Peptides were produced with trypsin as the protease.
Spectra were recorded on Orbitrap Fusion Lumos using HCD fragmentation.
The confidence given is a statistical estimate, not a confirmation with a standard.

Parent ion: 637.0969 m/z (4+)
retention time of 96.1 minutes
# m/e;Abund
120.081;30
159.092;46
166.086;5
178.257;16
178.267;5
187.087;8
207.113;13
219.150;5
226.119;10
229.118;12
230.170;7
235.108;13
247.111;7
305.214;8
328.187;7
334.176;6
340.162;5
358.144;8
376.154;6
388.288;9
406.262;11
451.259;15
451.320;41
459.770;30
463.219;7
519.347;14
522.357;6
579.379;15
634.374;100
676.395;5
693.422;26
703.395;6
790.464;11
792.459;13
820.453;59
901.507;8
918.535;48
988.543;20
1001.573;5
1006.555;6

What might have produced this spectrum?
1) (tmtpro)-TIDWVSFVEVM(ox)PQNQK(tmtpro) | confident, 99%

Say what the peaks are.
ion	m/z
imm. F	120.081
imm. W	159.092
internal SF-CO	207.113
internal PQ	226.119
internal ID	229.118
internal SF	235.108
internal VM(ox)	247.111
cleaved tag	305.214
internal VEV	328.187
internal VSF	334.176
internal PQN	340.162
internal EVM(ox)-H2O	358.144
internal EVM(ox)	376.154
b1	406.262
y5-NH3²⁺	451.259
y1	451.320
y5²⁺	459.770
internal SFVE	463.219
b2	519.347
y2	579.379
b3	634.374
y3-NH3	676.395
y3	693.422
a4	792.459
b4	820.453
b5-H2O	901.507
y5	918.535
b6-H2O	988.543
y6-CH4SO	1001.573
b6	1006.555

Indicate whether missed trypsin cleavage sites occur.
Zero.

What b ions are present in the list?
b1, b2, b3, b4 and b6.

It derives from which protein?
ATP synthase peripheral stalk subunit d, mitochondrial (Atp5pd, Q9DCX2), residues 10 to 25.

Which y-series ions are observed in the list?
y1, y2, y3 and y5.